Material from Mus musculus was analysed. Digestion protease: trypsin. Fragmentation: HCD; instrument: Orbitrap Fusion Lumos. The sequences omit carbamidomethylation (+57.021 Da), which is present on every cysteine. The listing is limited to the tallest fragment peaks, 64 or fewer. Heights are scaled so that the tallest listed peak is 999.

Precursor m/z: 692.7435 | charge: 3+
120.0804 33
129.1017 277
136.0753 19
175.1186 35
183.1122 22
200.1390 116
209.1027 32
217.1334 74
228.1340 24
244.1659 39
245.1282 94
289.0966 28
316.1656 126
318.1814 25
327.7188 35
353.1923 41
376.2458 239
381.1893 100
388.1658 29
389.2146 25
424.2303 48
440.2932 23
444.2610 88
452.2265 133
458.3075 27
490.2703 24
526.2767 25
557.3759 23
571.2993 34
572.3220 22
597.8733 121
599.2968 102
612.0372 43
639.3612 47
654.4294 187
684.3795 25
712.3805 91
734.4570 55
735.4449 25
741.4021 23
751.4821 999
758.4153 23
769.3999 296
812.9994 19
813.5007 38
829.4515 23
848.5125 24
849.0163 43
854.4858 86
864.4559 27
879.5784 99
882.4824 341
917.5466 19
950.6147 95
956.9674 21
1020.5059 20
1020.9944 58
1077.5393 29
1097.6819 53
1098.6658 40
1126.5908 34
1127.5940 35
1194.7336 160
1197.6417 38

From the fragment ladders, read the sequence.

The precursor appears at m/z 692.7435 with charge 3+; its neutral mass is 2075.209 Da.

The y series goes from the C-terminus, and its starting value is water plus a proton (19.018):
y1 175.1186: +156.1008 = R
y ion 458.3075: +283.1889 = a stretch of undetermined residues
y ion 557.3759: +99.0684 = V
y ion 654.4294: +97.0535 = P
y ion 751.4821: +97.0527 = P
y ion 879.5784: +128.0963 = K
y ion 950.6147: +71.0363 = A
y ion 1097.6819: +147.0672 = F
y ion 1194.7336: +97.0517 = P
How far from the last y ion to MH+? 881.48 = a stretch of undetermined residues

Start at 1.007 (a proton) and follow the b series from the N-terminus:
b ion 381.1893: +380.1820 = a stretch of undetermined residues
b ion 452.2265: +71.0372 = A
b ion 599.2968: +147.0703 = F
b ion 712.3805: +113.0837 = L/I
b ion 769.3999: +57.0194 = G
b ion 882.4824: +113.0825 = L/I
b ion 1126.5908: +244.1084 = possibly F + P, or L/I + M (order not shown)
b ion 1197.6417: +71.0509 = A

So far the sequence reads [gap 380.1820]AFLGLPFAKPPV[gap 283.1889]R, with masses in place of the unread parts. Leu and Ile weigh the same, so both are written L.

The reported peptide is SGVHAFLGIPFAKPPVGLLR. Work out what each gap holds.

380.1820 = SGVH (calculated 380.181)
283.1889 = GLL (calculated 283.190)
Calculated mass 2075.204 Da; observed 2075.209 Da.

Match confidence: high, 99%
Interpreted peaks: y1 = 175.1186; y4 = 458.3075; y5 = 557.3759; y6 = 654.4294; y6^2+ = 327.7188; y7 = 751.4821; y7^2+ = 376.2458; y8 = 879.5784; y8^2+ = 440.2932; y9 = 950.6147; y10 = 1097.6819; y11 = 1194.7336; y11^2+ = 597.8733; y15^2+ = 812.9994; y16^2+ = 848.5125; b4 = 381.1893; b5 = 452.2265; b6 = 599.2968; b7 = 712.3805; b8 = 769.3999; b9 = 882.4824; b10^2+ = 490.2703; b11 = 1126.5908; b12 = 1197.6417; y7-NH3 = 734.4570; a4 = 353.1923; a5 = 424.2303; a6 = 571.2993; a7 = 684.3795; a8 = 741.4021; a9 = 854.4858; int(AK) = 200.1390; int(HA) = 209.1027; int(PF-CO) = 217.1334; int(PF) = 245.1282; int(PFA) = 316.1656; int(FLG) = 318.1814; int(PFAK) = 444.2610; imm(F) = 120.0804; y16^2+ isotope = 849.0163; b11 isotope = 1127.5940